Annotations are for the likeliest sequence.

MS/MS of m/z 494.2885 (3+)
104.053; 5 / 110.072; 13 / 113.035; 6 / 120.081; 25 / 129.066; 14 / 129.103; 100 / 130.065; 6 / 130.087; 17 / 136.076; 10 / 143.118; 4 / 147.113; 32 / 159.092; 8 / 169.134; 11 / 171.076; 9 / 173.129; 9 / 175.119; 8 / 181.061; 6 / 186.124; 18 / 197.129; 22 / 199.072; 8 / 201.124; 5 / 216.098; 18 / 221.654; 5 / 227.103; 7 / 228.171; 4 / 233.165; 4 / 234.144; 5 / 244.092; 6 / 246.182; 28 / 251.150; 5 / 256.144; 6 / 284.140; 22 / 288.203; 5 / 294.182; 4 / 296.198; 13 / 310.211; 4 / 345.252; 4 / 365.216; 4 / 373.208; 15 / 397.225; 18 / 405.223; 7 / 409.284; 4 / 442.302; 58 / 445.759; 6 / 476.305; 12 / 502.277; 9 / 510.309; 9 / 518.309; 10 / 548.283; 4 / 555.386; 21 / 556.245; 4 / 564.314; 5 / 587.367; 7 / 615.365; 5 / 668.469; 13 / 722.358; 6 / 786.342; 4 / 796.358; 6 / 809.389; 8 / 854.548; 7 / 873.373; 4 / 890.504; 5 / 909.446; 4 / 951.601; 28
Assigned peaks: {"129.103": "y1-H2O", "442.302": "y4", "147.113": "y1", "951.601": "y8", "246.182": "y2", "555.386": "y5", "397.225": "PWI internal", "216.098": "b2", "130.087": "y1-NH3", "668.469": "y6", "296.198": "PVV internal", "476.305": "y8++", "510.309": "PWIL internal", "173.129": "y3++", "199.072": "b2-NH3", "159.092": "imm. W", "854.548": "y7", "796.358": "b7-NH3", "221.654": "y4++", "228.171": "y2-H2O", "409.284": "LPVV internal", "345.252": "y3", "909.446": "b8-NH3", "310.211": "LPV internal"}
Peptide candidates:
* TNEGKPWILPVVK	0.99
Chemical formula: C70H113N17O18
Precursor mass error: -0.9 ppm
Intensity explained: 57%
Bonds covered: 9 of 12
From protein: Aspartate aminotransferase (M513_05696, A0A085M886)
Location: 38-50
Order not fixed by the main ion series: T1-N2, E3-K5

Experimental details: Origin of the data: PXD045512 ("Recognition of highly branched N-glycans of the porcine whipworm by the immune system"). Sample origin: Trichuris suis. Peptides were generated by digestion with trypsin. Spectra were acquired on Q Exactive.